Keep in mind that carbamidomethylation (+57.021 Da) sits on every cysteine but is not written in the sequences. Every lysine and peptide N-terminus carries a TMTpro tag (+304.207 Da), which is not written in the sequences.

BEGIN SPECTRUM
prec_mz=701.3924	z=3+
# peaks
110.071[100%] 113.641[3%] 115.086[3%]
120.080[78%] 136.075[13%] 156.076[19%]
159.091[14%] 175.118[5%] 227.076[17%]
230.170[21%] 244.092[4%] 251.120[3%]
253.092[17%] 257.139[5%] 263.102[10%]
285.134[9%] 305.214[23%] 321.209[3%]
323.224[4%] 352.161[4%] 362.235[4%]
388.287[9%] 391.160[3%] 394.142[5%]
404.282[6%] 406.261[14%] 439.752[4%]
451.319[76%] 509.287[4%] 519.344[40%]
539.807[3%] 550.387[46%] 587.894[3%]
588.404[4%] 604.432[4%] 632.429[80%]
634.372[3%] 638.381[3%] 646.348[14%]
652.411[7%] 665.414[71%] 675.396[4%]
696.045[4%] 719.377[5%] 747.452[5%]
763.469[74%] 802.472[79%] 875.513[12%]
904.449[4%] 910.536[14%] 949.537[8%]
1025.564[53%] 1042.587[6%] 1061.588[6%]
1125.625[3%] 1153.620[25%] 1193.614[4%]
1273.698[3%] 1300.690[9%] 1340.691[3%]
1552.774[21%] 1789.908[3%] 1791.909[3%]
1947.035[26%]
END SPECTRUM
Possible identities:
  TLLMFDQFHDVK	0.99
Mods: only the fixed ones
Chemical formula: C85[13C]14H154N18[15N]4O25S
Calculated mass: 2101.1527 Da
Mass error: +1.3 ppm
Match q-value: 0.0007
Residues the ladder does not order: none
Marked peaks:
  110.07 imm. H
  632.43 b3
  802.47 y4
  120.08 imm. F
  451.32 y1
  763.47 b4
  665.41 y3
  1025.56 b6
  550.39 y2
  519.34 b2
  1153.62 b7
  305.21 tag ion
  1552.77 b10
  253.09 internal HD
  910.54 b5
  406.26 b1
  263.10 internal FD
  285.13 internal FH
  1300.69 b8
  949.54 y5
  394.14 internal MFD
  257.14 internal FH-28
  719.38 b9^2+
  352.16 internal HDV
  604.43 a3
  244.09 internal DQ
  391.16 internal FDQ
  1125.63 a7

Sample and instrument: The protease here was trypsin. Acquisition instrument: Orbitrap Exploris 480. Fragment peaks have been charge-reduced to 1+ wherever their charge could be determined.